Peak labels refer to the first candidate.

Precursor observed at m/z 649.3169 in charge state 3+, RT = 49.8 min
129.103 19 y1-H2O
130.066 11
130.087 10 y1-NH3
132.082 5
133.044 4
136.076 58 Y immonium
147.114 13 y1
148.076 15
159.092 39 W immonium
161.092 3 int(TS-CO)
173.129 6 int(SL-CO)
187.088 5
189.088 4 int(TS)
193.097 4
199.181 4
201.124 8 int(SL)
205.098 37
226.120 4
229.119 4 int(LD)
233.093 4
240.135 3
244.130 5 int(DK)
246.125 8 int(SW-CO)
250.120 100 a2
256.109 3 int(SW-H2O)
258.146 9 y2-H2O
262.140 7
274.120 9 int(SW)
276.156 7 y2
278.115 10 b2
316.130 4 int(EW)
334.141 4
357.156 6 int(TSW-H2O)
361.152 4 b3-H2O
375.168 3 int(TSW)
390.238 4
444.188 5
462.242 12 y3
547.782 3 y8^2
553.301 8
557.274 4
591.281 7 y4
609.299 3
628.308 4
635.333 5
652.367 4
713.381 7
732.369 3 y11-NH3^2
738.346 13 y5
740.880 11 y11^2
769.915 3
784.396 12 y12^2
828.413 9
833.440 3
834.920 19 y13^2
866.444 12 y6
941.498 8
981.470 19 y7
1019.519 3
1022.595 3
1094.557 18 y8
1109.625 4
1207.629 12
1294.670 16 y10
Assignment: (cam)-GYTSWSLLDKFEWEK
Match probability: 0.70
Observed mass: 1944.929 Da

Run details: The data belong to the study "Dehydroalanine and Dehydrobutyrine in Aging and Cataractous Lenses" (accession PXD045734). The sample originates from Homo sapiens. Conditions of this sample: material: lens fiber cells; extract: urea-insoluble fraction; lens region: outer nucleus. Digestion was done with trypsin. The fragmentation method was HCD, and the measurements were made on Q Exactive.